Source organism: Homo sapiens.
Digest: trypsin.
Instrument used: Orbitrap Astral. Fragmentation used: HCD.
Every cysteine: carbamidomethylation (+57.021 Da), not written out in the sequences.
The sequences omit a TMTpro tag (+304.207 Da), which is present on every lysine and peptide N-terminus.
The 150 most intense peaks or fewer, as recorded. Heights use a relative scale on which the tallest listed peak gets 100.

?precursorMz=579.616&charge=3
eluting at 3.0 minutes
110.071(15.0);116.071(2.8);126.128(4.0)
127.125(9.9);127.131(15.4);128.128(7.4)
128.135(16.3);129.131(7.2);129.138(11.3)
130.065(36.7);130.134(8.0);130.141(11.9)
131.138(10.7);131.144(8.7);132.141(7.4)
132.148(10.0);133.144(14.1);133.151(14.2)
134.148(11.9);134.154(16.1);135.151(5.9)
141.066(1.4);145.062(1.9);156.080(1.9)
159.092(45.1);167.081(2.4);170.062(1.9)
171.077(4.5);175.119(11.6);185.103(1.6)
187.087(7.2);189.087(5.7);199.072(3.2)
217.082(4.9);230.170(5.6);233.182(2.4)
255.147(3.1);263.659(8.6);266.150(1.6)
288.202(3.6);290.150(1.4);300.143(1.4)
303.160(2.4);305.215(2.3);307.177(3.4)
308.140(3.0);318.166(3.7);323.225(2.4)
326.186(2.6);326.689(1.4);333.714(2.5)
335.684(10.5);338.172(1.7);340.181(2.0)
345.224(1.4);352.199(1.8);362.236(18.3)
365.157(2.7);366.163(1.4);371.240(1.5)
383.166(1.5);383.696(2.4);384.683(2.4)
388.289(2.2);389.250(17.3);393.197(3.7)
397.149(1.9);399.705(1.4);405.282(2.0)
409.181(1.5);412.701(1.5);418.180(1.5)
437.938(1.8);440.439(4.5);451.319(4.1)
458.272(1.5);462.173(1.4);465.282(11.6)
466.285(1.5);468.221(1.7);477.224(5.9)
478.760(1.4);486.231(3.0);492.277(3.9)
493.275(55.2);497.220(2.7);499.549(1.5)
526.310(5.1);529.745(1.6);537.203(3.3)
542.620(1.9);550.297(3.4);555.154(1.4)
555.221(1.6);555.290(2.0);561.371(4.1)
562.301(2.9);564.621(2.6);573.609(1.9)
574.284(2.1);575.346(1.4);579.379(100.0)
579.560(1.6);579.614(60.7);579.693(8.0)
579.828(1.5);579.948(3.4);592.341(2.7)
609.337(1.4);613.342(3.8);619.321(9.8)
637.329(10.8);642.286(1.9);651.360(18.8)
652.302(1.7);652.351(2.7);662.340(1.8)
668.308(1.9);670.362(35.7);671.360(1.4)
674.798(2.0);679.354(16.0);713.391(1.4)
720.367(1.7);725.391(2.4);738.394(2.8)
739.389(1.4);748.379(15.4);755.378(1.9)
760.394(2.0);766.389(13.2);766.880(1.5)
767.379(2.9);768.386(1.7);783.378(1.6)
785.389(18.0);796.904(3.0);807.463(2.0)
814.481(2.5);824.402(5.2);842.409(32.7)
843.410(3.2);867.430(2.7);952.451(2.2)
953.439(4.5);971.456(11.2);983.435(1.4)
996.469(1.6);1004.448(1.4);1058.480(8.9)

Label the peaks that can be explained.
175.119 y1, 288.202 y2, 389.250 y3, 526.310 y4, 263.659 y4++, 613.342 y5, 307.177 y5++, 670.362 y6, 335.684 y6++, 785.389 y7, 393.197 y7++, 842.409 y8, 971.456 y9, 486.231 y9++, 1058.480 y10, 529.745 y10++, 362.236 b1, 493.275 b2, 679.354 b3, 766.389 b4, 952.451 b6, 674.798 b10++, 371.240 y3-H2O, 255.147 y4-NH3++, 652.351 y6-H2O, 767.379 y7-H2O, 384.683 y7-NH3++, 824.402 y8-H2O, 412.701 y8-H2O++, 953.439 y9-H2O, 477.224 y9-H2O++, 748.379 b4-H2O, 465.282 a2, 651.360 a3, 738.394 a4, 573.609 prec-H2O+++, 579.614 prec+++, 145.062 GS internal, 189.087 SE-CO internal, 199.072 SE-H2O internal, 217.082 SE internal, 352.199 HTI internal, 383.166 GSHT internal, 397.149 N[+0.9840]GSH internal, 110.071 immonium H, 159.092 immonium W, 305.215 intact tag, 126.128 reporter, 127.125 reporter, 127.131 reporter, 128.128 reporter, 128.135 reporter, 129.131 reporter, 129.138 reporter, 130.134 reporter, 130.141 reporter, 131.138 reporter, 131.144 reporter, 132.141 reporter, 132.148 reporter, 133.144 reporter, 133.151 reporter, 134.148 reporter, 134.154 reporter, 135.151 reporter, 466.285 a2 isotope, 579.948 prec+++ isotope, 671.360 y6 isotope, 768.386 y7-H2O isotope, 843.410 y8 isotope

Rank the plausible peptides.
- GMWSEGN[+0.9840]GSHTIR, 99%

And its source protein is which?
Staphylococcal nuclease domain-containing protein 1 (SND1, Q7KZF4), residues 162 to 174.

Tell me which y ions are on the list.
y1, y2, y3, y4, y5, y6, y7, y8, y9 and y10.